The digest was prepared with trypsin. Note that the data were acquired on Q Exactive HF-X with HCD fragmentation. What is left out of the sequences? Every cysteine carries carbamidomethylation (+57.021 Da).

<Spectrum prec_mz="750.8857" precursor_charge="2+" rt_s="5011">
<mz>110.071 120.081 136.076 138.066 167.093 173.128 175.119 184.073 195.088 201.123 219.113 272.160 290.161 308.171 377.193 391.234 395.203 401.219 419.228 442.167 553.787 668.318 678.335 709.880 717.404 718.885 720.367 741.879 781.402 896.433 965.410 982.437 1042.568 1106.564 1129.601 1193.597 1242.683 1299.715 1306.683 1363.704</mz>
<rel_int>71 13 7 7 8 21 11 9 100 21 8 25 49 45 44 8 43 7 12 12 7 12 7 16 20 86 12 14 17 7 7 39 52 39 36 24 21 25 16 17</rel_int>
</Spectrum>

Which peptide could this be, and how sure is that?
HGLSPLDIAFAM(ox)GR
Conf.: 99%

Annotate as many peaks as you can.
175.119 (y1 +R) | 668.318 (y6) | 781.402 (y7 +I) | 896.433 (y8 +D) | 1106.564 (y10 +PL) | 553.787 (y10^2+) | 1193.597 (y11 +S) | 1306.683 (y12 +L) | 1363.704 (y13 +G) | 195.088 (b2 +HG) | 308.171 (b3 +L) | 395.203 (b4 +S) | 720.367 (b7 +PLD) | 717.404 (y7-CH4SO) | 1042.568 (y10-CH4SO) | 1129.601 (y11-CH4SO) | 1242.683 (y12-CH4SO) | 290.161 (b3-H2O) | 377.193 (b4-H2O) | 167.093 (a2) | 718.885 (p-CH4SO^2+) | 741.879 (p-H2O^2+) | 173.128 (LS-CO internal) | 201.123 (LS internal) | 219.113 (AF internal) | 110.071 (imm. H) | 120.081 (imm. F)

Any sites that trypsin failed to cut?
No missed cleavages.

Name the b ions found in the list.
b2, b3, b4 and b7.

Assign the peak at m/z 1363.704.
The ion observed at m/z 1363.704 is y13. It represents the last 13 residues (GLSPLDIAFAMGR), charge 1+.